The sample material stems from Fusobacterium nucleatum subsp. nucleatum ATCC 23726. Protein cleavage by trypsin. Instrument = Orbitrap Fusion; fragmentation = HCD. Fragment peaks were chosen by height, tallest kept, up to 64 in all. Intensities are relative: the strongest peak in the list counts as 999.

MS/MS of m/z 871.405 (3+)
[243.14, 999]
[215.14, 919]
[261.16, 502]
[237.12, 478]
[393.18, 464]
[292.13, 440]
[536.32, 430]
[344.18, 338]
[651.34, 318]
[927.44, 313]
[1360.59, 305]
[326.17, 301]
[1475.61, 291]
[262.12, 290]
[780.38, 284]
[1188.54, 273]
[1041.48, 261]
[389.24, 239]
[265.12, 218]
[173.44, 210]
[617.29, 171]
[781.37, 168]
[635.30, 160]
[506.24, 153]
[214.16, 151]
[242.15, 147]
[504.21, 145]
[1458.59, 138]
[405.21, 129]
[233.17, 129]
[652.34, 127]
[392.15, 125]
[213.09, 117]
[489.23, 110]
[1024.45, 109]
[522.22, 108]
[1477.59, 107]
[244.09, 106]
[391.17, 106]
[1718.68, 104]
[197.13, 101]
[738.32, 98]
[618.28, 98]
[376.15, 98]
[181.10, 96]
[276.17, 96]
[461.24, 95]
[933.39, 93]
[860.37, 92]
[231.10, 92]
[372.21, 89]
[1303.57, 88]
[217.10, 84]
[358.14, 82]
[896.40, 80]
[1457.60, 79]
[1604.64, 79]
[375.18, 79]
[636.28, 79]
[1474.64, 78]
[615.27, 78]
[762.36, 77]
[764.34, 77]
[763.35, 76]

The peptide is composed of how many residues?
A total of 21 residues.

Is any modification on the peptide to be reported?
None.

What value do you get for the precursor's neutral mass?
2611.193 Da, found by subtracting 1.00728 from the m/z and multiplying the difference by 3.

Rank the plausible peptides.
1. IETYQLFNENGDFNFEDFKNK (prob. 99%)

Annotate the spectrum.
- 215.14: a2
- 243.14: b2
- 244.09: internal-NE
- 261.16: y2
- 276.17: internal-FK
- 326.17: y5^2
- 344.18: b3
- 389.24: y3
- 393.18: internal-TYQ
- 405.21: internal-YQL
- 489.23: b4-H2O
- 536.32: y4
- 617.29: b5-H2O
- 618.28: b5-NH3
- 635.30: b5
- 651.34: y5
- 762.36: y6-H2O
- 763.35: y6-NH3
- 780.38: y6
- 927.44: y7
- 1024.45: y8-NH3
- 1041.48: y8
- 1188.54: y9
- 1303.57: y10
- 1360.59: y11
- 1457.60: y12-NH3
- 1474.64: y12

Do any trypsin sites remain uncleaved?
The number of missed sites is 1: after K19.

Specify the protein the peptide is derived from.
Aminotransferase (HMPREF0397_0747, D5RC12), residues 149 to 169.

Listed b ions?
b2, b3 and b5.